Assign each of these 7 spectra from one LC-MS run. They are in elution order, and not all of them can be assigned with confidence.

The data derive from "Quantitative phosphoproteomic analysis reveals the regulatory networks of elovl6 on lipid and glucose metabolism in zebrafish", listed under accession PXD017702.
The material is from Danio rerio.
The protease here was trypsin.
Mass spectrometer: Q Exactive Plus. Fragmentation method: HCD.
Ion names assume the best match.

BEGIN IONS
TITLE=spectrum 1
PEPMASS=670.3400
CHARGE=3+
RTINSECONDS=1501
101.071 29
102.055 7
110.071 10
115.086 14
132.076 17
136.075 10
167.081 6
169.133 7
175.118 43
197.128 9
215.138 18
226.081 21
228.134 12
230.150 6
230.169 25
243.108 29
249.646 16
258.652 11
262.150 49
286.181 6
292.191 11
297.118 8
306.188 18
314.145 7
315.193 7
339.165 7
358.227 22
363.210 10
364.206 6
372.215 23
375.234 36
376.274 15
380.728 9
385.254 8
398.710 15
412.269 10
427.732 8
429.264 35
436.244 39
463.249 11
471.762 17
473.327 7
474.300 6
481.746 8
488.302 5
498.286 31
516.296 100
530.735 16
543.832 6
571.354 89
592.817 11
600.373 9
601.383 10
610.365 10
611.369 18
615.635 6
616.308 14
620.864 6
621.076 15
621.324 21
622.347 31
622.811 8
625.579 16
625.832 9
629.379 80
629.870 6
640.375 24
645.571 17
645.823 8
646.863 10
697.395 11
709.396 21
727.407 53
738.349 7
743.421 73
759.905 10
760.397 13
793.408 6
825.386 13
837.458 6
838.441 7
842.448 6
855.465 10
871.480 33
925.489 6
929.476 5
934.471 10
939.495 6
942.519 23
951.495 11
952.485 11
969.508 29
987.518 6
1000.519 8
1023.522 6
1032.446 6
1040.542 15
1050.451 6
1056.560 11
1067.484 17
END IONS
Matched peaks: 516.296 b3 | 571.354 y5 | 629.379 b4 | 743.421 b5 | 727.407 y7-H3PO4 | 262.150 y2 | 175.118 y1 | 375.234 y3 | 429.264 b2 | 871.480 b6 | 498.286 b3-H2O | 243.108 int(NQ) | 969.508 y9-H3PO4 | 101.071 Q immonium | 230.169 whole tag | 640.375 y6-H3PO4 | 942.519 b7 | 358.227 b1 | 611.369 b4-H2O | 1067.484 y9 | 1040.542 y10-H3PO4 | 825.386 y7 | 228.134 int(LN) | 1056.560 b8 | 601.383 a4 | 855.465 y8-H3PO4 | 197.128 int(PV) | 169.133 int(PV-CO) | 738.349 y6 | 314.145 int(NQA) | 286.181 y5(2+) | 364.206 y7-H3PO4(2+) | 925.489 b7-NH3 | 474.300 y4 | 1050.451 y9-NH3 | 488.302 a3
Best hit: [TMT6plex]-QASLNQANQSS[Phospho]PVLSR
Match probability: 0.99
Modified residues: a TMT 6/10/11-plex tag on the N-terminus and phosphorylation on S11
Calculated monoisotopic mass: 2007.9942 Da
Intensity explained: 57%
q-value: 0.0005

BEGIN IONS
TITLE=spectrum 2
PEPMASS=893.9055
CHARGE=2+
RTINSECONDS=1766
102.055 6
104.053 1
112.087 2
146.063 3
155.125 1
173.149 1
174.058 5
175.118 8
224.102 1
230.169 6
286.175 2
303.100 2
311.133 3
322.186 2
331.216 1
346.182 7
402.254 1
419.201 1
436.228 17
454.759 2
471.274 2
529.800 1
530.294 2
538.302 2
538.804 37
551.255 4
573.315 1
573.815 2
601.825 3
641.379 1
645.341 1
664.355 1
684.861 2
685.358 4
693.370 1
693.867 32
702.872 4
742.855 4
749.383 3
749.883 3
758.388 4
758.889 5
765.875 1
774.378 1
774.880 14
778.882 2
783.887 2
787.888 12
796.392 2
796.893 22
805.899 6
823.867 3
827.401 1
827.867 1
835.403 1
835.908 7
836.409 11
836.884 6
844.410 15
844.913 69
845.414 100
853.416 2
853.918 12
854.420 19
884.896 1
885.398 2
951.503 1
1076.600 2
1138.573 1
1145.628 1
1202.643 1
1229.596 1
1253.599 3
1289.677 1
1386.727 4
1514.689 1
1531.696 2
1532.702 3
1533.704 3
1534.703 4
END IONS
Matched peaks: 845.414 prec-H3PO4(2+) M+1 | 844.913 prec-H3PO4(2+) | 538.804 y7(2+) | 693.867 y11-H3PO4(2+) | 436.228 y3 | 175.118 y1 | 230.169 whole tag | 102.055 E immonium | 174.058 b1 | 758.889 y12-H3PO4(2+) M+1 | 551.255 y4 | 742.855 y11(2+) | 758.388 y12-H3PO4(2+) | 1386.727 y11-H3PO4 | 146.063 a1 | 1253.599 b10-H3PO4 | 601.825 y9-H3PO4(2+) | 1076.600 y7 | 322.186 y2 | 885.398 prec-H2O(2+) M+1 | 303.100 b2 | 530.294 y7-NH3(2+) | 573.815 y8-H3PO4(2+) M+1 | 112.087 R-NH3 immonium | 884.896 prec-H2O(2+) | 529.800 y7-H2O(2+) | 641.379 int(PAK[TMT6plex]D) | 1289.677 y10-H3PO4 | 573.315 y8-H3PO4(2+) | 104.053 M immonium | 1202.643 y9-H3PO4 | 419.201 y3-NH3 | 1138.573 b9-H3PO4 | 645.341 y10-H3PO4(2+) | 1145.628 y8-H3PO4
Best hit: [Acetyl]-MEPSGS[Phospho]PAK[TMT6plex]DNFR
Match probability: 0.99
Modified residues: acetylation on the N-terminus, phosphorylation on S6 and a TMT 6/10/11-plex tag on K9
Calculated monoisotopic mass: 1785.7960 Da
Intensity explained: 63%

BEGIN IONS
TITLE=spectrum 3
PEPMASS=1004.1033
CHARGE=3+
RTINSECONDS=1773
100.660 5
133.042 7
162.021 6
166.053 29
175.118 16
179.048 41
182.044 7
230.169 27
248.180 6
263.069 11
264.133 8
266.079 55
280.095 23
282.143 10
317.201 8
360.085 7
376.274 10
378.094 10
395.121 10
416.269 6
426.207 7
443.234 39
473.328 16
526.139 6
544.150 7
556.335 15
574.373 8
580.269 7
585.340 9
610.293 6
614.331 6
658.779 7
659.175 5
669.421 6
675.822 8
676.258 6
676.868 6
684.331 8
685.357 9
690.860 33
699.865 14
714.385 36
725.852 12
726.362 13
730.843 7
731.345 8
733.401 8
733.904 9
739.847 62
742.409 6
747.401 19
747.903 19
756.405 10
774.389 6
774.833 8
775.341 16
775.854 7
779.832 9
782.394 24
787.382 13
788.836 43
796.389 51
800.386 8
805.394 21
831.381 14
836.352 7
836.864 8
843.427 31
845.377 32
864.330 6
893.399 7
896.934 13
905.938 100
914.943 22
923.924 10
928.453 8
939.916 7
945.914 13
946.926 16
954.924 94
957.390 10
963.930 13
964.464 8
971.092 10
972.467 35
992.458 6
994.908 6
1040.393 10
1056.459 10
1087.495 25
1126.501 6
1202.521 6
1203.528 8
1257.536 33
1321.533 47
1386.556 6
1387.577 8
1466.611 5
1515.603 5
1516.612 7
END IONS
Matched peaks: 739.847 b12-H3PO4(2+) | 266.079 y2 | 796.389 b13-H3PO4(2+) | 1321.533 y12 | 788.836 b12(2+) | 179.048 y1 | 1257.536 y12-CH4SO | 845.377 b13(2+) | 230.169 whole tag | 556.335 b3-H3PO4 | 1040.393 y9 | 282.143 int(PPS) | 779.832 b12-H2O(2+) | 675.822 b11-H3PO4(2+) | 317.201 b1 | 264.133 int(PPS-H2O) | 836.864 b13-NH3(2+) | 580.269 int(PPSPSN) | 658.779 b9-H2O(2+) | 133.042 C(cam) immonium | 669.421 b4-H3PO4 | 676.258 int(PSNTM[Oxidation]E) | 1126.501 b19-NH3(2+)
Best hit: [TMT6plex]-SRT[Phospho]LS[Phospho]QGSQGGQLPPSPSNTM[Oxidation]EVSC[Carbamidomethyl]
Match probability: 0.45
Next best: [TMT6plex]-SRTLS[Phospho]QGS[Phospho]QGGQLPPSPSNTM[Oxidation]EVSC[Carbamidomethyl] (0.20); [TMT6plex]-SRT[Phospho]LSQGS[Phospho]QGGQLPPSPSNTM[Oxidation]EVSC[Carbamidomethyl] (0.15)

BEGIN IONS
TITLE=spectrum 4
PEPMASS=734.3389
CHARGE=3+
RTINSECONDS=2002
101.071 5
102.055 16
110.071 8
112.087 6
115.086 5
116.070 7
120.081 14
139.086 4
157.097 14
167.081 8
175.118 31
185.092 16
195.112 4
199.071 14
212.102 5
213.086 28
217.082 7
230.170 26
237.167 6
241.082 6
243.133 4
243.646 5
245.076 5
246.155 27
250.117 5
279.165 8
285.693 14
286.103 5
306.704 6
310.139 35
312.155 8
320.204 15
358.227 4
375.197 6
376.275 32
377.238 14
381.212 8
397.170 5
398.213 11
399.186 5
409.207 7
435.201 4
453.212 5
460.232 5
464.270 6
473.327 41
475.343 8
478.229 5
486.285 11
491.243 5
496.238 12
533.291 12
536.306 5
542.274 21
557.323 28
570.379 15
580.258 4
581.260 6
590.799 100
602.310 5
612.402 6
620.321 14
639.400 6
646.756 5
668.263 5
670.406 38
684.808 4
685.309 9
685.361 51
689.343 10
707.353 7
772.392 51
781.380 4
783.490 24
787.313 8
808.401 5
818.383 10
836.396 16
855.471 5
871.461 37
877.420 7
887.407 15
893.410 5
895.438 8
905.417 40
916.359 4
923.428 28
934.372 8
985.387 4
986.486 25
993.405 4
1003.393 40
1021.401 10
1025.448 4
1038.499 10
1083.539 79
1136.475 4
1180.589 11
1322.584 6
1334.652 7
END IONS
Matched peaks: 590.799 y11(2+) | 1083.539 y10 | 685.361 y6 | 772.392 y7 | 1003.393 b7-H2O | 871.461 y8 | 310.139 int(PPD) | 175.118 y1 | 923.428 b7-H3PO4 | 213.086 int(PD) | 246.155 y2 | 230.170 whole tag | 986.486 y9 | 542.274 y10(2+) | 185.092 int(SP) | 836.396 b6-H3PO4 | 102.055 E immonium | 120.081 F immonium | 157.097 int(SP-CO) | 377.238 b1 | 199.071 int(SE-H2O) | 620.321 b4-H3PO4 | 496.238 int(PPDVS) | 533.291 b3-H3PO4 | 1180.589 y11 | 1021.401 b7 | 934.372 b6 | 167.081 int(SP-H2O) | 787.313 b5-H2O | 312.155 int(PDV) | 409.207 int(PPDV) | 217.082 int(SE) | 707.353 b5-H3PO4 | 464.270 b2 | 112.087 R-NH3 immonium | 375.197 y3 | 212.102 int(PN) | 397.170 int(SPPD) | 399.186 int(PDVS) | 916.359 b6-H2O | 993.405 a7 | 195.112 int(PP)
Best hit: [TMT6plex]-FSS[Phospho]SSESPPDVSPNVEAR
Match probability: 0.65
Next best: [TMT6plex]-FSSS[Phospho]SESPPDVSPNVEAR (0.25)

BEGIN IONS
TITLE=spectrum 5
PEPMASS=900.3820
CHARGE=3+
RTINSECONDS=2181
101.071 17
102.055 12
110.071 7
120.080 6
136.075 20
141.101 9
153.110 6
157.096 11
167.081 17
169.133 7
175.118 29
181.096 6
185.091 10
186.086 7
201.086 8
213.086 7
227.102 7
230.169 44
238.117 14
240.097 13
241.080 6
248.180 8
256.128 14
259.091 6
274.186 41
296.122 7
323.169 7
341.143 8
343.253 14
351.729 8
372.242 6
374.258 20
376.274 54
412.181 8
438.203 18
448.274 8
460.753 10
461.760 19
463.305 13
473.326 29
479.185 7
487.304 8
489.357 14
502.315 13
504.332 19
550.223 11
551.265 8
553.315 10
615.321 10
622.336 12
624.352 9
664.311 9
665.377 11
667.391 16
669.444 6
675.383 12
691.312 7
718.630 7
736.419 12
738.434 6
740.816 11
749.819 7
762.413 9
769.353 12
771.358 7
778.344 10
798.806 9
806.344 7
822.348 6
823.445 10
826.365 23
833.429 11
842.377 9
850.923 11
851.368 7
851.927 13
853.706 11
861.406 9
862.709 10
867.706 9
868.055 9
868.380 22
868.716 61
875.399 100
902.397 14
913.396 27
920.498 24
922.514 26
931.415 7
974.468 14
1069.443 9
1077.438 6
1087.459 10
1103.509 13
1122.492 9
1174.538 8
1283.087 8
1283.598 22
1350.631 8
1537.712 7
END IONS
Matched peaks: 875.399 y8 | 230.169 whole tag | 274.186 y2 | 175.118 y1 | 913.396 b6-H2O | 826.365 b5-H2O | 438.203 y8(2+) | 256.128 int(PSA) | 974.468 y9 | 238.117 int(PSA-H2O) | 1103.509 y10 | 502.315 a3 | 102.055 E immonium | 833.429 b6-H3PO4 | 778.344 y7 | 1087.459 b8-H3PO4 | 412.181 int(PENA) | 1174.538 y11 | 341.143 int(PEN) | 691.312 y6 | 931.415 b6 | 120.080 F immonium
Best hit: [TMT6plex]-SVNS[Phospho]FSSS[Phospho]PENAEVPSAC[Carbamidomethyl]ADVR
Match probability: 0.45
Next best: [TMT6plex]-S[Phospho]VNSFSSS[Phospho]PENAEVPSAC[Carbamidomethyl]ADVR (0.20); [TMT6plex]-SVNS[Phospho]FSS[Phospho]SPENAEVPSAC[Carbamidomethyl]ADVR (0.10); [TMT6plex]-S[Phospho]VNSFSS[Phospho]SPENAEVPSAC[Carbamidomethyl]ADVR (0.10)

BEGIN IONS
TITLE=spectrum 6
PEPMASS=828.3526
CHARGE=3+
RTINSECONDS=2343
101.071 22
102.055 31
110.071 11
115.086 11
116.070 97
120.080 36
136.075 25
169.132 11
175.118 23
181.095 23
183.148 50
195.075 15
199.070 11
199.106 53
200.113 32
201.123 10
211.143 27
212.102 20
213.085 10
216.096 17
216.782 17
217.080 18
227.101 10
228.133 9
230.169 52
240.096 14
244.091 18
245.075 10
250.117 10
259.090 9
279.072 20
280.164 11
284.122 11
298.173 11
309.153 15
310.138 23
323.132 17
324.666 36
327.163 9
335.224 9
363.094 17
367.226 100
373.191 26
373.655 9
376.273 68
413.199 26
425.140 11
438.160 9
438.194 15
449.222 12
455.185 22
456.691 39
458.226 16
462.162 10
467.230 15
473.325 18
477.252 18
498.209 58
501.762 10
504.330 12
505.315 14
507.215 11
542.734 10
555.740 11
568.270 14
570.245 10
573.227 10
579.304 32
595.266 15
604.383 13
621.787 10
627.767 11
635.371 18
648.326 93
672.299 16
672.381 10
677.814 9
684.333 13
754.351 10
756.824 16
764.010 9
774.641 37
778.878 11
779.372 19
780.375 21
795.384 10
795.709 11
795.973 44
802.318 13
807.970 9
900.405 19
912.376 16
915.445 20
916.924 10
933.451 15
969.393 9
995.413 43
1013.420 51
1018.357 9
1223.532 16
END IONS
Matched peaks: 367.226 b1 | 116.070 y1 | 648.326 b4-H3PO4 | 199.106 y2-H3PO4 | 230.169 whole tag | 1013.420 b7-H2O | 456.691 b6-H2O(2+) | 324.666 b4-H3PO4(2+) | 579.304 b3 | 413.199 int(PISD) | 373.191 b5-H3PO4(2+) | 101.071 Q immonium | 279.072 y2-H2O | 363.094 int(SDC[Carbamidomethyl]) | 912.376 b6-H2O | 672.299 int(PISDC[Carbamidomethyl]V) | 933.451 b7-H3PO4 | 467.230 b7-H3PO4(2+) | 555.740 b8-H2O(2+) | 507.215 b7-H2O(2+) | 298.173 int(PIS) | 425.140 y3 | 110.071 H immonium | 280.164 int(PIS-H2O) | 573.227 int(PISDC[Carbamidomethyl]) | 916.924 b15-H3PO4(2+) | 570.245 y5-H3PO4 | 462.162 int(SDC[Carbamidomethyl]V) | 373.655 b4(2+) | 327.163 y3-H3PO4
Best hit: [TMT6plex]-HPDS[Phospho]PSTPISDC[Carbamidomethyl]VLDQQT[Phospho]P
Match probability: 0.55
Next best: [TMT6plex]-HPDS[Phospho]PS[Phospho]TPISDC[Carbamidomethyl]VLDQQTP (0.40)

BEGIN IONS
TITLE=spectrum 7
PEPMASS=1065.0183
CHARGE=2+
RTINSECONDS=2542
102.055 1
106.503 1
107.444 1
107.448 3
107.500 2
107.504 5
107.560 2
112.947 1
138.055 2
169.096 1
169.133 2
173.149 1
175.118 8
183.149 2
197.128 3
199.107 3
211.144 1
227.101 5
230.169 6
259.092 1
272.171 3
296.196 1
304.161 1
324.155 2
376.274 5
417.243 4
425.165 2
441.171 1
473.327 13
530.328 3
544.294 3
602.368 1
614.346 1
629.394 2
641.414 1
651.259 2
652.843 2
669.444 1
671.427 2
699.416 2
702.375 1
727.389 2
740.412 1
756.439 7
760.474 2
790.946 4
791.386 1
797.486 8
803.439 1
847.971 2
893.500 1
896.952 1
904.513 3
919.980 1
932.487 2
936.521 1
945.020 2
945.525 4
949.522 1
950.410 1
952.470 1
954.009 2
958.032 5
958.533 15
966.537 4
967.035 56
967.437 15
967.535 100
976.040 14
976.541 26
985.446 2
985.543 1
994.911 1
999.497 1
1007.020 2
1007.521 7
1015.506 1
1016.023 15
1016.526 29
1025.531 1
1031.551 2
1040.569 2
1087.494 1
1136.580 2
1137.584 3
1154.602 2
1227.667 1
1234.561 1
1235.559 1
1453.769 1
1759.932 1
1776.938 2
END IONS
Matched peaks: 1016.526 prec-H3PO4(2+) M+1 | 1016.023 prec-H3PO4(2+) | 797.486 y7 | 175.118 y1 | 756.439 y11(2+) | 230.169 whole tag | 417.243 y3 | 790.946 y12-H3PO4(2+) | 904.513 y14-H3PO4(2+) | 530.328 y4 | 847.971 y13-H3PO4(2+) | 1040.569 y9 | 629.394 y5 | 699.416 y10(2+) | 304.161 y2 | 102.055 E immonium | 1235.559 b8-H3PO4 M+1 | 1234.561 b8-H3PO4 | 896.952 y13(2+)
Best hit: [Acetyl]-T[Phospho]LNS[Phospho]NK[TMT6plex]NEPAVILER
Match probability: 0.90
Modified residues: acetylation on the N-terminus, phosphorylation on T1, phosphorylation on S4 and a TMT 6/10/11-plex tag on K6
Calculated monoisotopic mass: 2128.0170 Da
Intensity explained: 22%
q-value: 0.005